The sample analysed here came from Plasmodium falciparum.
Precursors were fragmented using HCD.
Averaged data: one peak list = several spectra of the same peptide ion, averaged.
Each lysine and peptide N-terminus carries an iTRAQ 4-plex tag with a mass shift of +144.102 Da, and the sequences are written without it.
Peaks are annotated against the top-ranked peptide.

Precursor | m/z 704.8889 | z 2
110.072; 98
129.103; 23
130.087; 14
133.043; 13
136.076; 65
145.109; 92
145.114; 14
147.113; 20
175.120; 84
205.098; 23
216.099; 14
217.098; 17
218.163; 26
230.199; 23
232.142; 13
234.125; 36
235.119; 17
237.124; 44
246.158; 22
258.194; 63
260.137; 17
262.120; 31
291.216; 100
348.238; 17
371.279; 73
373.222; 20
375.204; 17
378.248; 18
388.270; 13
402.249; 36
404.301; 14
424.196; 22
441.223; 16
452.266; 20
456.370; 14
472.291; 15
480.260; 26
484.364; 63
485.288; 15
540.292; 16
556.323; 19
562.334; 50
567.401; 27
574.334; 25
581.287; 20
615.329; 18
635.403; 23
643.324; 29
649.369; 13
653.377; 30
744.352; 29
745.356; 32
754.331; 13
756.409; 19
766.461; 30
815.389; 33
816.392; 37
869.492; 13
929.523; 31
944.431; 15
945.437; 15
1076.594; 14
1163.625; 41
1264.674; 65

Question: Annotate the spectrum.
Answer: 175.12 is y1 +R, 441.22 is y3 +HE, 540.29 is y4 +V, 653.38 is y5 +L, 766.46 is y6 +I, 929.52 is y7 +Y, 1076.59 is y8 +F, 1163.63 is y9 +S, 246.16 is b1 +T, 480.26 is b3 +SF, 643.32 is b4 +Y, 756.41 is b5 +I, 869.49 is b6 +L, 424.20 is y3-NH3, 218.16 is a1, 452.27 is a3, 615.33 is a4, 110.07 is H immonium, 136.08 is Y immonium, 145.11 is cleaved tag

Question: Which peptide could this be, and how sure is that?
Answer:
1) TSFYILVHER (near certain, 99%)

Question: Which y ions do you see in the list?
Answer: y1, y3, y4, y5, y6, y7, y8 and y9.

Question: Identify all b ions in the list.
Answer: b1, b3, b4, b5 and b6.